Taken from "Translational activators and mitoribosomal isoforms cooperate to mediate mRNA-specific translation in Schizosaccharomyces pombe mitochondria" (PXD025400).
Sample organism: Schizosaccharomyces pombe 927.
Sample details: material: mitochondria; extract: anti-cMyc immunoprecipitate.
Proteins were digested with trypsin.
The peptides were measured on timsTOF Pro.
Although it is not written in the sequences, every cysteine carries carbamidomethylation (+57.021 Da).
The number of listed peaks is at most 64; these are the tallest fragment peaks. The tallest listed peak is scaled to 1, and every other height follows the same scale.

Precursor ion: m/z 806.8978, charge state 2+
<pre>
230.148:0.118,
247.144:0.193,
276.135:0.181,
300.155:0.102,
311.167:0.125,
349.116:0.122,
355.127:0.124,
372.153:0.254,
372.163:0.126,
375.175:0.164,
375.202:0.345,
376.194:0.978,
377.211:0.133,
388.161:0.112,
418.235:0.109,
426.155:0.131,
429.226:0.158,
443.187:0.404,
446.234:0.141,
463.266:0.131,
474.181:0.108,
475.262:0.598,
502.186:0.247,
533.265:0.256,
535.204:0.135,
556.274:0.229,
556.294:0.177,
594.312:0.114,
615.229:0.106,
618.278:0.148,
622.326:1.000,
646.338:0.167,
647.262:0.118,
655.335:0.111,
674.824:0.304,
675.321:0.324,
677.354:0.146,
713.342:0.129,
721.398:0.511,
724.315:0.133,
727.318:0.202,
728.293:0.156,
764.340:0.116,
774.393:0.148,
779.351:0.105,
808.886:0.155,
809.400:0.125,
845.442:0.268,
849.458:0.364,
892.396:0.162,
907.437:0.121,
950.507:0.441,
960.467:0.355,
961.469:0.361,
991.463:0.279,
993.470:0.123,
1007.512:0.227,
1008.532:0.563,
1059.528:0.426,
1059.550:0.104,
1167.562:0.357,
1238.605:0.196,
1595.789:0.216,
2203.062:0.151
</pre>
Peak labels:
- 376.194: y4
- 475.262: y5
- 622.326: y6
- 721.398: y7
- 849.458: y8
- 950.507: y9
- 1007.512: y10
- 1167.562: y11
- 1238.605: y12
- 247.144: b2
- 375.202: b3
- 446.234: b4
- 764.340: b7
- 892.396: b8
- 991.463: b9
- 674.824: y13-H2O++
- 675.321: y13-NH3++
- 276.135: int. FQ
Proposed sequence: VFQACGTQVFVGSGR, very high
Modified residues: only the fixed ones
Elemental formula: C70H109N21O21S
Intensity explained: 45%
Bonds covered: 10 of 14